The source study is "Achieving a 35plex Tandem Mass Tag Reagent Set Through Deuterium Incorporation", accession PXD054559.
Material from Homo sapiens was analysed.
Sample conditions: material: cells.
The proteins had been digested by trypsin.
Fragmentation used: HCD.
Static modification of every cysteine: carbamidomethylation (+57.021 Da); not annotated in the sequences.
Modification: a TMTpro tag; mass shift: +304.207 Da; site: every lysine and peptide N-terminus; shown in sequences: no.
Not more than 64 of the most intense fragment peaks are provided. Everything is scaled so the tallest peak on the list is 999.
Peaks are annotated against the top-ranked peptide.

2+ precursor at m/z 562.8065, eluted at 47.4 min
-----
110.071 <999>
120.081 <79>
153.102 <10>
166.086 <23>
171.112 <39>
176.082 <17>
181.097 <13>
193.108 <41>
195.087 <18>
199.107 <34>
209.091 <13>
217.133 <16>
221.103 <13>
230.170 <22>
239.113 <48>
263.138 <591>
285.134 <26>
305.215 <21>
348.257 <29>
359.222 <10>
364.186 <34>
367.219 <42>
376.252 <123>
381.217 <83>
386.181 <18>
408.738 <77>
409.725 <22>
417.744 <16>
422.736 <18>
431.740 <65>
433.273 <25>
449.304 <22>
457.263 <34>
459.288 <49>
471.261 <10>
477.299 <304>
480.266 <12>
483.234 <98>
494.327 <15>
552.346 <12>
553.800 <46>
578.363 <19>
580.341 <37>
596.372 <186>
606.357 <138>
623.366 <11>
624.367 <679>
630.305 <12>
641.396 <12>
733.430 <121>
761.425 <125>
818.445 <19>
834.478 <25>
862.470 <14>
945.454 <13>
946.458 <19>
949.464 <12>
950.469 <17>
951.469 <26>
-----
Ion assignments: H immonium = 110.071, F immonium = 120.081, y1 = 166.086, int TP-CO = 171.112, int TP-H2O = 181.097, int TP = 199.107, int HT-H2O = 221.103, int HT = 239.113, y2 = 263.138, int FH = 285.134, whole tag = 305.215, a1 = 348.257, y3 = 364.186, b1 = 376.252, b4^2+ = 381.217, int TFH = 386.181, b5-H2O^2+ = 422.736, b5^2+ = 431.740, a2 = 449.304, b2-H2O = 459.288, b6-H2O^2+ = 471.261, b2 = 477.299, b6^2+ = 480.266, y4-H2O = 483.234, precursor-H2O^2+ = 553.800, a3 = 596.372, b3-H2O = 606.357, b3 = 624.367, y5-H2O = 630.305, a4 = 733.430, b4 = 761.425, a5 = 834.478, b5 = 862.470
Peptide: ATFHTPF
Match confidence: high
Molecular formula: C48[13C]7H78N10[15N]2O13
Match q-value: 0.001
Protein: Enoyl-CoA delta isomerase 2 (ECI2, O75521)
Position in protein: 266-272
Taxon: Homo sapiens